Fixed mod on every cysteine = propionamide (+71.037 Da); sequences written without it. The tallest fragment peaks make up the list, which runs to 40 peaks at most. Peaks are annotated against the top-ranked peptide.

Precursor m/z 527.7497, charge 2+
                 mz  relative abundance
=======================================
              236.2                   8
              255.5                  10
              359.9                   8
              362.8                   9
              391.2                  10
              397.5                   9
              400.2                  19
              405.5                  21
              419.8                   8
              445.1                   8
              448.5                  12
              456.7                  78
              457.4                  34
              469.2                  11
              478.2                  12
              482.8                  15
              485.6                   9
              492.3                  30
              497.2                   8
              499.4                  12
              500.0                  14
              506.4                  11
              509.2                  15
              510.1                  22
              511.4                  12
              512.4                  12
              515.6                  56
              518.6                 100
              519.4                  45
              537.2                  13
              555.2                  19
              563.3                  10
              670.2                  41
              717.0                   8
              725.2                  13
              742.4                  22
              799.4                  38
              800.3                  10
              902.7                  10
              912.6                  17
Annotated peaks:
555.2	y4
670.2	y5
799.4	y6
400.2	y6++
912.6	y7
456.7	y7++
492.3	y8++
537.2	y4-H2O
725.2	b7-H2O
518.6	prec-H2O++
800.3	y6 iso1
Leading candidate: AALEDENHR 99%
Modified residues: none
Monoisotopic mass: 1053.4839 Da
Precursor error: +0.9 ppm
Explained intensity: 46%
Cleavages seen: 5 of 8
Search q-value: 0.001
Protein match: Cell division protein ZapB (Defa_06190, A0ABQ0E5W1)
Position in protein: 40-48
Taxon: Desulfovibrio falkowii
Precursor neutral mass: 1053.485 Da
Residues the ladder does not order: E6-R9

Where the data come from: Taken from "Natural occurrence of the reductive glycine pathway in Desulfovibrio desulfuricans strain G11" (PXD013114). Material from Desulfovibrio falkowii was analysed. Conditions of this sample: strain: G11 (DSM 7057); material: cells; medium: heterotrophic (acetate/H2/CO2/sulphate); time: late exponential phase. The proteins underwent trypsin digestion. Spectra from LTQ Orbitrap, fragmentation method CID. The fragment scans are low resolution (about ±0.5 m/z).